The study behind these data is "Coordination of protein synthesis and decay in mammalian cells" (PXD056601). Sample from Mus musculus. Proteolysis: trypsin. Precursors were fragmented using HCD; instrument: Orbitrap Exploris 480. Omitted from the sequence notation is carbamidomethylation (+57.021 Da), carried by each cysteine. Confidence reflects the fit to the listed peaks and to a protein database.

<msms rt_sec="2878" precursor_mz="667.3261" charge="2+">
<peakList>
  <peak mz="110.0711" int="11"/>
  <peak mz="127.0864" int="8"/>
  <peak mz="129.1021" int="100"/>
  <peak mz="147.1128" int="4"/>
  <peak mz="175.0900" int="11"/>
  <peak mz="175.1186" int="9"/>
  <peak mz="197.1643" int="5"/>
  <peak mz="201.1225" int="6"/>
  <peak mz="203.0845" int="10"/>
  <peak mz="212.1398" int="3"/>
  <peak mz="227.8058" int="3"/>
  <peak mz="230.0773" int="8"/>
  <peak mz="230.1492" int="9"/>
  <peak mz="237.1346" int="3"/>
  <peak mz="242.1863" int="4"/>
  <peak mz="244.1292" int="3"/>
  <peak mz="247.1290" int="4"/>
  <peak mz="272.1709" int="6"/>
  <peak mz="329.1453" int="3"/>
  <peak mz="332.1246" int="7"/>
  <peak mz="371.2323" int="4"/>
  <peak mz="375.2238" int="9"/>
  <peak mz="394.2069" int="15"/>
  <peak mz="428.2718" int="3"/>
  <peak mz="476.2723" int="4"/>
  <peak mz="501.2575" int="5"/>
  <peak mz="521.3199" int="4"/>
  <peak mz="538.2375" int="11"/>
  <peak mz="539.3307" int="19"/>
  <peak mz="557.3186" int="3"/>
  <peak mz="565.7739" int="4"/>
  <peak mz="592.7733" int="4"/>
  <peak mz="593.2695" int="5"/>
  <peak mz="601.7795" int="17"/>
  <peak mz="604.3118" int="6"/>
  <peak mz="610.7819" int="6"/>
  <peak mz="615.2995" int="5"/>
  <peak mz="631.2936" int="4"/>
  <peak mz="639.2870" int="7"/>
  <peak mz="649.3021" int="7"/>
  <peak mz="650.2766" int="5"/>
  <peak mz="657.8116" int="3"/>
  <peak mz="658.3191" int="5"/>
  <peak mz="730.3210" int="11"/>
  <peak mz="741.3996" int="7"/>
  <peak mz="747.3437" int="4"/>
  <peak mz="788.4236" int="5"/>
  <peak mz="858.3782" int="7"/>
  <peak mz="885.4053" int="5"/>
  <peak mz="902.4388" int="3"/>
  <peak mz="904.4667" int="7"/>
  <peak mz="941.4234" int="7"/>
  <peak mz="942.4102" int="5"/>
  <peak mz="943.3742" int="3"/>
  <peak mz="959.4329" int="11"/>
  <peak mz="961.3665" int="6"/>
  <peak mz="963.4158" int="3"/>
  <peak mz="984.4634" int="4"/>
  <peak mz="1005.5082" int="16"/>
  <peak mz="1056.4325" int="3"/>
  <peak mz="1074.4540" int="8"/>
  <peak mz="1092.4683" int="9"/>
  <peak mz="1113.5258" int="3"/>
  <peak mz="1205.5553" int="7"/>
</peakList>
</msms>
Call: KLEEDDQTKDI
Certainty: 0.99
Alternative assignments: nothing close
Calculated monoisotopic mass: 1332.6409 Da; Precursor mass error: -2.4 ppm; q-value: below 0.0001; Source protein: YEATS domain-containing protein 4 (Yeats4, Q9CR11); Position in protein: 217-227; Stretches of unproven order: E4-D5
Explained peaks: 242.1863 -> b2, 247.1290 -> y2, 371.2323 -> b3, 375.2238 -> y3, 476.2723 -> y4, 592.7733 -> b10-H2O^2, 593.2695 -> b10-NH3^2, 601.7795 -> b10^2, 615.2995 -> b5, 658.3191 -> prec-H2O^2, 730.3210 -> b6, 858.3782 -> b7, 941.4234 -> b8-H2O, 942.4102 -> b8-NH3, 959.4329 -> b8, 963.4158 -> y8, 1074.4540 -> y9-H2O, 1092.4683 -> y9, 1205.5553 -> y10
Probably co-isolated: AMEVDTEERPR [z=2] - 175.1186 -> y1, 203.0845 -> b2, 272.1709 -> y2, 332.1246 -> b3, 428.2718 -> y3, 557.3186 -> y4, 902.4388 -> y7